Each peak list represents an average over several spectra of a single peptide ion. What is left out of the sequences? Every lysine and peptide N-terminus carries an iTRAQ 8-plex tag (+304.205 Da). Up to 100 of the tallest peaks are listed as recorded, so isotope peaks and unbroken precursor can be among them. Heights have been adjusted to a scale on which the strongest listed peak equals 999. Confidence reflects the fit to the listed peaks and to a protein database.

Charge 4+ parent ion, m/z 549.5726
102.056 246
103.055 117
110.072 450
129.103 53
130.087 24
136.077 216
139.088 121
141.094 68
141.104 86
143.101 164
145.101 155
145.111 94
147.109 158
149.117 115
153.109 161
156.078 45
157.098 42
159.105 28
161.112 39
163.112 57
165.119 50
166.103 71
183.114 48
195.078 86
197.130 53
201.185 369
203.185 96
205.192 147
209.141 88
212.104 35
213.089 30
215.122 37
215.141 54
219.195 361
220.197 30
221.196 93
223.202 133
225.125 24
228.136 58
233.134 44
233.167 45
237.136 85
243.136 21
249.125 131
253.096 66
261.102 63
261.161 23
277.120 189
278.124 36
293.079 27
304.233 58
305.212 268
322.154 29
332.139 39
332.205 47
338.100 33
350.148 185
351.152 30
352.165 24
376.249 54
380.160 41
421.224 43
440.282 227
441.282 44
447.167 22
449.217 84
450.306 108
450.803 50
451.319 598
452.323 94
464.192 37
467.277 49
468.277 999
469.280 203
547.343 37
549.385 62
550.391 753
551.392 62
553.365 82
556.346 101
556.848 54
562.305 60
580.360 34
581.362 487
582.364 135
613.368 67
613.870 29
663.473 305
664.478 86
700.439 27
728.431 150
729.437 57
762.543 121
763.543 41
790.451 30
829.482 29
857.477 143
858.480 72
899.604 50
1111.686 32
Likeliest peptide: YIFELNPDHVLVK [firm, 99%]
Modified residues: only the fixed ones | Chemical formula: C90[13C]14H163N23[15N]2O26 | Calculated monoisotopic mass: 2194.2611 Da | Share of listed intensity explained: 60% | Bonds covered: 10 of 12 | Protein match: Chaperone protein HtpG (htpG, P0A6Z3) | Protein positions: 566-578 | Taxon: Escherichia coli
Assigned peaks:
- y1+, 451.319
- y3+, 663.473
- y4+, 762.543
- y5+, 899.604
- y5++, 450.306
- y7+, 1111.686
- y7++, 556.346
- y8++, 613.368
- b1+, 468.277
- b2+, 581.362
- b3+, 728.431
- b4+, 857.477
- y7-H2O++, 547.343
- a1+, 440.282
- a2+, 553.365
- a3+, 700.439
- a4+, 829.482
- internal HV-CO, 209.141
- internal NP, 212.104
- internal PD, 213.089
- internal EL-CO, 215.141
- internal EL-H2O, 225.125
- internal LN, 228.136
- internal IF-CO, 233.167
- internal HV, 237.136
- internal EL, 243.136
- internal FE-CO, 249.125
- internal DH, 253.096
- internal IF, 261.161
- internal FE, 277.120
- internal PDH, 350.148
- internal DHV, 352.165
- internal PDHV, 449.217
- internal NPDH, 464.192
- internal PDHVL, 562.305
- imm(E), 102.056
- imm(H), 110.072
- imm(Y), 136.077
- intact tag, 305.212
- internal FE 13C, 278.124
- internal PDH 13C, 351.152
- a1+ 13C, 441.282
- y5++ 13C, 450.803
- y1+ 13C, 452.323
- b1+ 13C, 469.280
- y7++ 13C, 556.848
- b2+ 13C, 582.364
- y8++ 13C, 613.870
- y3+ 13C, 664.478
- b3+ 13C, 729.437
- y4+ 13C, 763.543
- b4+ 13C, 858.480

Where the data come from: This one is from Escherichia coli. Tandem mass spectra were obtained by HCD.